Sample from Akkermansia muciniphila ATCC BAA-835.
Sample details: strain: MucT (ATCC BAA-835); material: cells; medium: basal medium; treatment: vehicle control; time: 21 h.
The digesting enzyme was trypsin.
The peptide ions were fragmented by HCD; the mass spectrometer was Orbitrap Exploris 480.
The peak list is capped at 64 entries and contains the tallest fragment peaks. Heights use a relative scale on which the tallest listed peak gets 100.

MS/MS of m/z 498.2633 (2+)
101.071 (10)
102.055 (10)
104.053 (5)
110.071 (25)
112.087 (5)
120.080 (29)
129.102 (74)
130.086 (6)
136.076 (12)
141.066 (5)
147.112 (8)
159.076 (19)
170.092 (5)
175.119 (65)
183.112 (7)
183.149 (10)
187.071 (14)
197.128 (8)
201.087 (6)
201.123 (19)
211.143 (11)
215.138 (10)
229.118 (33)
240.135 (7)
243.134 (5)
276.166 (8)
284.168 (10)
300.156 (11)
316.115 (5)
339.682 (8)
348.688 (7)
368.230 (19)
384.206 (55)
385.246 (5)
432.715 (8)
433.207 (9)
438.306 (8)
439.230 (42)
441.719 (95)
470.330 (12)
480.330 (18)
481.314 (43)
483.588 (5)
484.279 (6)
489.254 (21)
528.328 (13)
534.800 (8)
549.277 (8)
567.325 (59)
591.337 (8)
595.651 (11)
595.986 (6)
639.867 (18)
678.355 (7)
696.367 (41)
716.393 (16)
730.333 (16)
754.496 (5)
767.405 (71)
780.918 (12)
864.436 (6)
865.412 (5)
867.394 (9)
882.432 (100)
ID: IDAEKYTR
Estimated confidence: 0.99
Also possible: none close
Modified residues: none | Theoretical neutral mass: 994.5084 Da | Precursor error: +3.7 ppm | Explained intensity: 61% | Cleavages seen: 7 of 7 | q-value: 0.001 | From protein: DNA polymerase III subunit alpha (Amuc_0374, B2UNA1) | Residues: 988-995 | Species: Akkermansia muciniphila
Peaks accounted for:
101.071 (10) [unknown]
102.055 (10) [immonium E]
104.053 (5) [unknown]
110.071 (25) [unknown]
112.087 (5) [immonium R-NH3]
120.080 (29) [unknown]
129.102 (74) [unknown]
130.086 (6) [unknown]
136.076 (12) [immonium Y]
141.066 (5) [unknown]
147.112 (8) [unknown]
159.076 (19) [internal DA-CO]
170.092 (5) [unknown]
175.119 (65) [y1]
183.112 (7) [unknown]
183.149 (10) [unknown]
187.071 (14) [internal DA]
197.128 (8) [unknown]
201.087 (6) [internal AE]
201.123 (19) [a2]
211.143 (11) [unknown]
215.138 (10) [unknown]
229.118 (33) [b2]
240.135 (7) [unknown]
243.134 (5) [unknown]
276.166 (8) [y2]
284.168 (10) [y4++]
300.156 (11) [b3]
316.115 (5) [internal DAE]
339.682 (8) [y5-H2O++]
348.688 (7) [y5++]
368.230 (19) [unknown]
384.206 (55) [y6++]
385.246 (5) [unknown]
432.715 (8) [y7-H2O++]
433.207 (9) [y7-NH3++]
438.306 (8) [unknown]
439.230 (42) [y3]
441.719 (95) [y7++]
470.330 (12) [unknown]
480.330 (18) [unknown]
481.314 (43) [unknown]
483.588 (5) [unknown]
484.279 (6) [unknown]
489.254 (21) [p-H2O++]
528.328 (13) [unknown]
534.800 (8) [unknown]
549.277 (8) [unknown]
567.325 (59) [y4]
591.337 (8) [unknown]
595.651 (11) [unknown]
595.986 (6) [unknown]
639.867 (18) [unknown]
678.355 (7) [y5-H2O]
696.367 (41) [y5]
716.393 (16) [unknown]
730.333 (16) [unknown]
754.496 (5) [unknown]
767.405 (71) [y6]
780.918 (12) [unknown]
864.436 (6) [unknown]
865.412 (5) [y7-NH3]
867.394 (9) [unknown]
882.432 (100) [y7]